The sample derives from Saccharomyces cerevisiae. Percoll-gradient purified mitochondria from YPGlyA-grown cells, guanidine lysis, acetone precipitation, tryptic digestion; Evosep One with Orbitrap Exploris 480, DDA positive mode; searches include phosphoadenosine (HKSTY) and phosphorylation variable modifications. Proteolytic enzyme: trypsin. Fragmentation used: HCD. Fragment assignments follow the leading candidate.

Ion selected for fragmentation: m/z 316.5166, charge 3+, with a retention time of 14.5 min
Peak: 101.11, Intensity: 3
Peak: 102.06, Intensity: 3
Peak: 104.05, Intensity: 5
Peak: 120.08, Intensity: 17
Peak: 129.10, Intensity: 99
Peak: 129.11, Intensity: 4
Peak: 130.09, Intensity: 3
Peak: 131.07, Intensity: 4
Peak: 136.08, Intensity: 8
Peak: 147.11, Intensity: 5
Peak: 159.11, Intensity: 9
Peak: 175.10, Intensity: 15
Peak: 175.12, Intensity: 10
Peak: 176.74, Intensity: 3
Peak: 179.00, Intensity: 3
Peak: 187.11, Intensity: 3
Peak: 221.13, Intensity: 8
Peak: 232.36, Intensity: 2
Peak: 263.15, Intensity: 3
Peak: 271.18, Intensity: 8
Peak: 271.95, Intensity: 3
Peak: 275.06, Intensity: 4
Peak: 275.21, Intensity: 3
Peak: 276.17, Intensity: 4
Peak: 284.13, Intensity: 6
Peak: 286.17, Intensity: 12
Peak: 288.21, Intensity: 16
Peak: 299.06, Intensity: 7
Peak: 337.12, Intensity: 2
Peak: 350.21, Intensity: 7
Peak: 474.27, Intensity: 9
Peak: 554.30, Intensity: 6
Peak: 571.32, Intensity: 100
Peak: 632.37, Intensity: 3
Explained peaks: 571.32 [y5+], 120.08 [imm F], 288.21 [y2+], 286.17 [y5++], 175.12 [y1+], 474.27 [b4+], 221.13 [a2+], 271.18 [y2-NH3+], 350.21 [y6++], 284.13 [int PGE], 554.30 [y5-NH3+], 129.11 [imm R], 276.17 [int FK], 102.06 [imm E], 101.11 [imm K]
Interpretation: TFKPGEIR (confident)
Molecular formula: C43H70N12O12
Calculated monoisotopic mass: 946.5236 Da
Mass error: +4.6 ppm
Species: Saccharomyces cerevisiae
Neutral mass: 946.528 Da
Order not shown by the fragments: T1-F2, G5-E6